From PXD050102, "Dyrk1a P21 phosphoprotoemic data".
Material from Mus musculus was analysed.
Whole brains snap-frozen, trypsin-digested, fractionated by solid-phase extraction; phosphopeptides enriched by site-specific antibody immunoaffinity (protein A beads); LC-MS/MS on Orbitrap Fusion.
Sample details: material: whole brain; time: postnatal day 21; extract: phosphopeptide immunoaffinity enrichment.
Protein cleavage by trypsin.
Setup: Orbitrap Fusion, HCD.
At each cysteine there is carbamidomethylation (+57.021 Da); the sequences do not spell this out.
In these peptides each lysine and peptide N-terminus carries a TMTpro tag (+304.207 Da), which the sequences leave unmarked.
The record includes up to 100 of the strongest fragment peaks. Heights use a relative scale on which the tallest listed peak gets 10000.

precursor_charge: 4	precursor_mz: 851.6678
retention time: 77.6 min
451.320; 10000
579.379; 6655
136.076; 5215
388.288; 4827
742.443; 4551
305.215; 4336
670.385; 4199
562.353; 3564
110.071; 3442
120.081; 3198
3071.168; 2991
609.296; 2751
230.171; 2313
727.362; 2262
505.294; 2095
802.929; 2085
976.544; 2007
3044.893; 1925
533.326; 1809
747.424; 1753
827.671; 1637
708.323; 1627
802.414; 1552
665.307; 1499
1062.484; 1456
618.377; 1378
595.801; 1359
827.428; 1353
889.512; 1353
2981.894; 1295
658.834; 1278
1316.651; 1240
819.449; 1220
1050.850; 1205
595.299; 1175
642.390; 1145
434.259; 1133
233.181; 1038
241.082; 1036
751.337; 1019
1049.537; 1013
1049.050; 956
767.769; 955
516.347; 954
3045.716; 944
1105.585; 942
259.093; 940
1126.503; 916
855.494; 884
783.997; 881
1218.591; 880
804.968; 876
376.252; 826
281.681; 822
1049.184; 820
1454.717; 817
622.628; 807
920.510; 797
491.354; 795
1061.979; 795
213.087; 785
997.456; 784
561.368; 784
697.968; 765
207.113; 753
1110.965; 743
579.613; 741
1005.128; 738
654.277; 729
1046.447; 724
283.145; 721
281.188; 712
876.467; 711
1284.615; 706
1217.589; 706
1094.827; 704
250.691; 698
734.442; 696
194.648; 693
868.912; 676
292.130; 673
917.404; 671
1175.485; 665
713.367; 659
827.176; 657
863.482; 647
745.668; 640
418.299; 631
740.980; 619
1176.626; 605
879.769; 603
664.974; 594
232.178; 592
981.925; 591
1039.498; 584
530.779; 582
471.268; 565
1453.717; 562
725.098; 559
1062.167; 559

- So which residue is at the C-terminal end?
  K (lysine).

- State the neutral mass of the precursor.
  Taking the proton mass 1.00728 off the m/z and then multiplying by 4 gives 3402.642 Da.

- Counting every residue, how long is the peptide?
  20 residues in total.

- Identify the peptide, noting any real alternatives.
  * EVHPS[+79.9663]DEEEEETKAESFYQK 0.99

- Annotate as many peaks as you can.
  110.071 imm(H), 120.081 imm(F), 136.076 imm(Y), 281.681 y_2-NH3^2, 305.215 whole tag, 434.259 b_1, 451.320 y_1, 533.326 b_2, 561.368 y_2-H2O, 562.353 y_2-NH3, 579.379 y_2, 642.390 a_3, 654.277 b_8^2, 670.385 b_3, 734.442 int(ETKA), 742.443 y_3, 804.968 y_8^2, 827.176 prec-H3PO4^4, 827.428 prec-H3PO4^4 M+1, 855.494 y_9^2, 889.512 y_4, 976.544 y_5, 1049.050 y_12^2, 1105.585 y_6, 1176.626 y_7

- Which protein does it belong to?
  Microtubule-associated protein 1A (Map1a, Q9QYR6), residues 663 to 682.

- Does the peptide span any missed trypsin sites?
  1 missed, following K13.